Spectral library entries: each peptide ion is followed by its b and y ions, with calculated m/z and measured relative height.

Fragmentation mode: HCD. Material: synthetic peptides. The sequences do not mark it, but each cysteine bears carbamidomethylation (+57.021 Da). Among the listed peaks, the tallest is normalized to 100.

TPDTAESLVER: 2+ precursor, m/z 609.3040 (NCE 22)
199.1077 12 (b2)
486.2195 13 (b5)
510.2538 11 (y9^2)
558.7802 100 (y10^2)
603.3461 29 (y5)
615.2620 10 (b6)
732.3887 46 (y6)
803.4258 42 (y7)
904.4734 13 (y8)
1019.5004 38 (y9)

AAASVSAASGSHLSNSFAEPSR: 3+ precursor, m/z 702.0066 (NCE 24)
143.0815 15 (b2)
175.1190 1 (y1)
214.1186 10 (b3)
301.1506 9 (b4)
353.6796 1 (y6^2)
359.2037 8 (y3)
400.2191 6 (b5)
487.2511 3 (b6)
488.2463 3 (y4)
499.2385 1 (b12^2)
558.2882 2 (b7)
559.2834 7 (y5)
622.8046 2 (y11^2)
629.3253 2 (b8)
666.3206 3 (y12^2)
694.8313 9 (y13^2)
699.8340 1 (b16^2)
706.3519 2 (y6)
738.3473 16 (y14^2)
773.3682 1 (b17^2)
773.3788 1 (b10)
773.8658 25 (y15^2)
793.3839 3 (y7)
809.3844 23 (y16^2)
852.9005 100 (y17^2)
902.4346 23 (y18^2)
907.4268 3 (y8)
945.9507 28 (y19^2)
981.4692 23 (y20^2)
994.4589 6 (y9)
1016.9878 1 (y21^2)
1107.5430 2 (y10)
1197.5858 1 (b14)
1244.6018 1 (y11)
1388.6553 1 (y13)

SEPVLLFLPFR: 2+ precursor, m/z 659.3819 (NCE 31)
175.1190 9 (y1)
217.0819 14 (b2)
314.1347 9 (b3)
413.2031 9 (b4)
419.2401 28 (y3)
526.2871 4 (b5)
532.3242 27 (y4)
551.3446 21 (y9^2)
679.3926 67 (y5)
792.4767 69 (y6)
905.5607 100 (y7)
1004.6292 17 (y8)
1101.6819 38 (y9)